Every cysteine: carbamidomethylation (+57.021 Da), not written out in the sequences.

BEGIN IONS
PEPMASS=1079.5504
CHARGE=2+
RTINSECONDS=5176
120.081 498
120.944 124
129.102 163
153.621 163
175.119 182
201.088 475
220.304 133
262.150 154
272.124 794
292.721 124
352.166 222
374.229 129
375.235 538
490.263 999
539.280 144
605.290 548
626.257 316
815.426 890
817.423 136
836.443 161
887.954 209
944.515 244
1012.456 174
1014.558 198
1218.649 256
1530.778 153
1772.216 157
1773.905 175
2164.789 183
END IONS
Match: AEAIGPICQGFAKPIN[+0.9840]DLSR (confident)
Monoisotopic mass: 2157.0888 Da
Matched intensity: 68%
Bonds covered: 12 of 19
Order not shown by the fragments: A1-E2, G5-P6, I7-Q9, G10-F11, A12-K13, P14-I15
Fragment assignments: 120.08 imm F, 175.12 y1+, 201.09 b2+, 262.15 y2+, 272.12 b3+, 375.24 y3+, 490.26 y4+, 539.28 b6+, 605.29 y5+, 815.43 y7+, 1014.56 y9+, 1218.65 y11+, 1773.91 y16+

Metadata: Conditions of this sample: organism: Clostridium kluyveri-dominated enrichment culture; material: cell pellet; medium: mineral medium. The proteins were cleaved with trypsin. Recorded with HCD fragmentation (instrument: Q Exactive).